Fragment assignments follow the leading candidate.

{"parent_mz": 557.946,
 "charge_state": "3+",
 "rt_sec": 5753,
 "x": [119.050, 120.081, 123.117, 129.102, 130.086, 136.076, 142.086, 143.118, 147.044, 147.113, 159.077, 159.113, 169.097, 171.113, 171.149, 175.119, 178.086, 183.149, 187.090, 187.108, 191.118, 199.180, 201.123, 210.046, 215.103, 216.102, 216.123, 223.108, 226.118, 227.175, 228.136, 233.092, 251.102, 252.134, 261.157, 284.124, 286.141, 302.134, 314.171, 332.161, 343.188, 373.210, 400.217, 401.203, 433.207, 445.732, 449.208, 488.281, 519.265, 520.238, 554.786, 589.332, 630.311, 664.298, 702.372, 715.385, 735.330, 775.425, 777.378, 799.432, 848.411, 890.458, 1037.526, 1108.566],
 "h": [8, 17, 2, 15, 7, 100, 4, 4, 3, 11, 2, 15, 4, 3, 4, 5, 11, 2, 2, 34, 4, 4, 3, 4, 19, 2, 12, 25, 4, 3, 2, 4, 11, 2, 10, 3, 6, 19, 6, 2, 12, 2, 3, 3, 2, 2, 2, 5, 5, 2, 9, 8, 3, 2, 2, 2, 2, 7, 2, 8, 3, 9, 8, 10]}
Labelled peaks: 120.08 imm F, 129.10 y1-H2O, 130.09 y1-NH3, 136.08 imm Y, 143.12 internal VA-CO, 147.11 y1, 159.11 internal SV-CO, 169.10 internal SV-H2O, 171.11 internal VA, 187.11 internal SV, 215.10 internal VD, 223.11 a2, 228.14 internal NI, 233.09 b2-H2O, 251.10 b2, 261.16 y2, 286.14 internal DVA, 302.13 internal DK[Carboxymethyl], 314.17 internal VDV, 332.16 b3-H2O, 401.20 internal SVDV, 433.21 internal DVAF, 445.73 y7++, 488.28 y4, 519.27 y8++, 520.24 internal AFDK[Carboxymethyl], 554.79 y9++, 589.33 y5, 775.43 y6, 890.46 y7, 1037.53 y8, 1108.57 y9
Candidates, best first:
1) YSVDVAFDK[Carboxymethyl]TNINK (75%)
2) something unlisted (25%)

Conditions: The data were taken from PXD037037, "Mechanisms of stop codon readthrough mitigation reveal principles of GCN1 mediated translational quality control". The study's record names Caenorhabditis elegans and Homo sapiens. Enzyme used for proteolysis: trypsin. Instrument: Q Exactive HF, HCD.